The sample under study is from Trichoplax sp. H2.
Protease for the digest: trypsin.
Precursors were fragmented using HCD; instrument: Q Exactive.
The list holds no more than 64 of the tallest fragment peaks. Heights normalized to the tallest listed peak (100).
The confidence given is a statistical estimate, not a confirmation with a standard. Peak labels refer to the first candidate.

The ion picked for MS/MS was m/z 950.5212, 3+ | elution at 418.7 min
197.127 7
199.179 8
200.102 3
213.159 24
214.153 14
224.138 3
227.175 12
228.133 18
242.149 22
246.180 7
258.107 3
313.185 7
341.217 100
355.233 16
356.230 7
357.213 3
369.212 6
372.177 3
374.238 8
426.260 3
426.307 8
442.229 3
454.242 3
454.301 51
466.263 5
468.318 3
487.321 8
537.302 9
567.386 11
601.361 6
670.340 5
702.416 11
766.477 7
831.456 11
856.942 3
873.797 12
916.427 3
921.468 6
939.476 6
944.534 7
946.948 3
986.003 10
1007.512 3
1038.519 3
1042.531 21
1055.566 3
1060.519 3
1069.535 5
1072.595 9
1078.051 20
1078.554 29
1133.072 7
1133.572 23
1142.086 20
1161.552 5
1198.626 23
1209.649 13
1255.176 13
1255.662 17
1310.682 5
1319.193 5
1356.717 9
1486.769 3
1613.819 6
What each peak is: 246.180 y2, 374.238 y3, 487.321 y4, 601.361 y5, 702.416 y6, 831.456 y7, 944.534 y8, 1072.595 y9, 1209.649 y10, 1356.717 y11, 1613.819 y13, 856.942 y14(2+), 921.468 y15(2+), 986.003 y16(2+), 1042.531 y17(2+), 1078.051 y18(2+), 1142.086 y19(2+), 1198.626 y20(2+), 1255.176 y21(2+), 1319.193 y22(2+), 213.159 b2, 341.217 b3, 454.301 b4, 567.386 b5, 766.477 b7, 356.230 y3-H2O, 357.213 y3-NH3, 1055.566 y9-NH3, 1069.535 y18-NH3(2+), 1133.072 y19-H2O(2+), 1133.572 y19-NH3(2+), 1310.682 y22-NH3(2+), 426.307 a4, 199.179 internal LI-CO, 200.102 internal QA, 214.153 internal QL-CO, 227.175 internal LI, 228.133 internal VQ, 242.149 internal QL, 258.107 internal QE, 313.185 internal IQA, 355.233 internal QLI, 372.177 internal LEE, 442.229 internal QALE, 1078.554 y18(2+) M+1
Best match: IVQLIQALEEVQEFHQLETNLQVK - 99%
Mods: none | Chemical formula: C128H209N33O40 | Calculated mass: 2848.5335 Da | Matched intensity: 86% | Neutral mass: 2848.542 Da